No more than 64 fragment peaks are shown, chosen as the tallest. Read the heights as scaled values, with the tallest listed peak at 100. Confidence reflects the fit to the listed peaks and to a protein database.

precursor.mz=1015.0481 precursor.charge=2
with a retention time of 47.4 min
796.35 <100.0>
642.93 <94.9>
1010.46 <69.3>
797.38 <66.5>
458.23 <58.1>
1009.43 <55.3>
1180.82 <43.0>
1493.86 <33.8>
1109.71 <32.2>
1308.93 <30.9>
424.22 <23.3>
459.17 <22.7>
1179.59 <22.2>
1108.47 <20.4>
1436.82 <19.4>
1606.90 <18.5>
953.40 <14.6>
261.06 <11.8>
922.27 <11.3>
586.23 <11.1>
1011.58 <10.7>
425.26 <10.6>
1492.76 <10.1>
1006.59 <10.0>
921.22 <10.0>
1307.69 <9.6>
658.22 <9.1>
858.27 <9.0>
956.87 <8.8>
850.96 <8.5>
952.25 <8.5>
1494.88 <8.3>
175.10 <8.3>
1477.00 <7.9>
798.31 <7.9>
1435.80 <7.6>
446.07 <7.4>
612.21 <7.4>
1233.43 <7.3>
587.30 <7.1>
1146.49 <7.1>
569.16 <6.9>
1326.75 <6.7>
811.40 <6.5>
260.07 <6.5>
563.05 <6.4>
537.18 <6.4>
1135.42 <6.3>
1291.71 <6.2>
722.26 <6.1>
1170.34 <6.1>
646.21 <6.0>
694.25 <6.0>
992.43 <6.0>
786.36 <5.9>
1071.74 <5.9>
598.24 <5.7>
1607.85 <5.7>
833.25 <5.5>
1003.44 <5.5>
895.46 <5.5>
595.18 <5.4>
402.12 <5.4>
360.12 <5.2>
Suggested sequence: YLM[Oxidation]LGQQAVGGVPIQPSVR (confident)
Mods: oxidation on M3
Chemical formula: C90H149N25O26S
Calculated monoisotopic mass: 2028.0826 Da
Precursor mass error: -0.5 ppm
Intensity explained: 45%
Bonds covered: 13 of 18
Species: Homo sapiens
Explained peaks:
796.35 <100.0> "y7"
642.93 <94.9> "unassigned"
1010.46 <69.3> "unassigned"
797.38 <66.5> "y7 13C"
458.23 <58.1> "y4"
1009.43 <55.3> "y10"
1180.82 <43.0> "unassigned"
1493.86 <33.8> "unassigned"
1109.71 <32.2> "unassigned"
1308.93 <30.9> "unassigned"
424.22 <23.3> "b3"
459.17 <22.7> "y4 13C"
1179.59 <22.2> "y12"
1108.47 <20.4> "y11"
1436.82 <19.4> "unassigned"
1606.90 <18.5> "unassigned"
953.40 <14.6> "unassigned"
261.06 <11.8> "unassigned"
922.27 <11.3> "unassigned"
586.23 <11.1> "y5"
1011.58 <10.7> "unassigned"
425.26 <10.6> "unassigned"
1492.76 <10.1> "y15"
1006.59 <10.0> "unassigned"
921.22 <10.0> "b8"
1307.69 <9.6> "y13"
658.22 <9.1> "unassigned"
858.27 <9.0> "unassigned"
956.87 <8.8> "unassigned"
850.96 <8.5> "unassigned"
952.25 <8.5> "y9"
1494.88 <8.3> "unassigned"
175.10 <8.3> "y1"
1477.00 <7.9> "unassigned"
798.31 <7.9> "unassigned"
1435.80 <7.6> "y14"
446.07 <7.4> "unassigned"
612.21 <7.4> "unassigned"
1233.43 <7.3> "b12"
587.30 <7.1> "unassigned"
1146.49 <7.1> "unassigned"
569.16 <6.9> "y5-NH3"
1326.75 <6.7> "unassigned"
811.40 <6.5> "unassigned"
260.07 <6.5> "b2-NH3"
563.05 <6.4> "unassigned"
537.18 <6.4> "b4"
1135.42 <6.3> "unassigned"
1291.71 <6.2> "unassigned"
722.26 <6.1> "b6"
1170.34 <6.1> "unassigned"
646.21 <6.0> "unassigned"
694.25 <6.0> "a6"
992.43 <6.0> "unassigned"
786.36 <5.9> "unassigned"
1071.74 <5.9> "unassigned"
598.24 <5.7> "unassigned"
1607.85 <5.7> "unassigned"
833.25 <5.5> "b7-NH3"
1003.44 <5.5> "b9-NH3"
895.46 <5.5> "y8"
595.18 <5.4> "unassigned"
402.12 <5.4> "unassigned"
360.12 <5.2> "unassigned"

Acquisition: The study covers Homo sapiens and Human coronavirus OC43. Conditions of this sample: strain: HEK293; material: cells. The peptides come from proteins digested with trypsin. Instrument: Orbitrap Fusion Lumos; fragmentation: HCD. Low-resolution MS/MS; allow 0.5 m/z on fragment masses.